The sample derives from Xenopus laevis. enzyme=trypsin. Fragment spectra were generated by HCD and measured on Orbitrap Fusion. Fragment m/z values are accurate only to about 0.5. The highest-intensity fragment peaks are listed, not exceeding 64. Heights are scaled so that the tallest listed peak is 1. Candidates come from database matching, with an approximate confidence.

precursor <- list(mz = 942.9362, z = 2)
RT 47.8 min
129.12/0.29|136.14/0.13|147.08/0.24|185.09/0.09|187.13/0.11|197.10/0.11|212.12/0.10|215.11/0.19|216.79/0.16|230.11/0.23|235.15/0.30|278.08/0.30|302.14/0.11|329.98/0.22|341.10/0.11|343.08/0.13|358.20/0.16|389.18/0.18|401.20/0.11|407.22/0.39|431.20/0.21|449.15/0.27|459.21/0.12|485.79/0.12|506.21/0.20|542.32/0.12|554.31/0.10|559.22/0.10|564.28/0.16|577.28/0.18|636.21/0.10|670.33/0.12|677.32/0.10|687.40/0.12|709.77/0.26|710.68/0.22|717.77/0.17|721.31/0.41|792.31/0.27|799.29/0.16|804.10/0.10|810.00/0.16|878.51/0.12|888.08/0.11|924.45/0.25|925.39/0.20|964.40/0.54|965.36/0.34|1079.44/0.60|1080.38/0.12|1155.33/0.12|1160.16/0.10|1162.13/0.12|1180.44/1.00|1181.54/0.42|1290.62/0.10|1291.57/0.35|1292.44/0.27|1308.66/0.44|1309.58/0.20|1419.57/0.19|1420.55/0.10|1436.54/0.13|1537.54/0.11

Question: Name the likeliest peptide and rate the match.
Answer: {"FSLTQQTDGDASQVEMK": "99%"}

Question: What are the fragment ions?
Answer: 1180.44 [y11], 1079.44 [y10], 964.40 [y9], 1308.66 [y12], 1181.54 [y11 M+1], 721.31 [y6], 407.22 [y3], 965.36 [y9 M+1], 235.15 [b2], 278.08 [y2], 129.12 [y1-H2O], 792.31 [y7], 449.15 [b4], 147.08 [y1], 431.20 [b4-H2O], 506.21 [y4], 1309.58 [y12 M+1], 1419.57 [y13-NH3], 389.18 [y3-H2O], 577.28 [b5], 1436.54 [y13], 687.40 [b6-H2O], 1080.38 [y10 M+1], 1537.54 [y14], 559.22 [b5-H2O], 1420.55 [y13-NH3 M+1], 677.32 [a6]